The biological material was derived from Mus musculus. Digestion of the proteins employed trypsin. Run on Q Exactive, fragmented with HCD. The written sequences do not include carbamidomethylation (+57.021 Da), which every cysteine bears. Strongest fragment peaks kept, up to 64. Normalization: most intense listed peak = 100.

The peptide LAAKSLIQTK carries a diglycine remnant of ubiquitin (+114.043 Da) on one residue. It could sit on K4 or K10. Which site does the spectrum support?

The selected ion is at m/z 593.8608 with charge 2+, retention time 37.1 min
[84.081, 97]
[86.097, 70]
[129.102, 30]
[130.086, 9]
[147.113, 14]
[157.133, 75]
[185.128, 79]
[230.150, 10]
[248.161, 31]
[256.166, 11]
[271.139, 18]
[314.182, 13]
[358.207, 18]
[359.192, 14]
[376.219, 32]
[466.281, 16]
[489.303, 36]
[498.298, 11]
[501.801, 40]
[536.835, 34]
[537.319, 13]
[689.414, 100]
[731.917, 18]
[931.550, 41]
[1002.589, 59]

The observation of y_3 at 376.219, y_4 at 489.303 and y_6 at 689.414 is consistent with K4 and inconsistent with K10. The modification is on K4: LAAK[+114.0429]SLIQTK.

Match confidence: 99%
What each peak is: 147.113 [y_1] | 248.161 [y_2] | 376.219 [y_3] | 489.303 [y_4] | 689.414 [y_6] | 931.550 [y_7] | 466.281 [y_7 2+] | 1002.589 [y_8] | 501.801 [y_8 2+] | 537.319 [y_9 2+] | 185.128 [b_2] | 256.166 [b_3] | 498.298 [b_4] | 129.102 [y_1-H2O] | 130.086 [y_1-NH3] | 230.150 [y_2-H2O] | 358.207 [y_3-H2O] | 359.192 [y_3-NH3] | 157.133 [a_2] | 314.182 [int(AK[+114.0429])] | 84.081 [Imm-K-NH3] | 86.097 [Imm-L/I]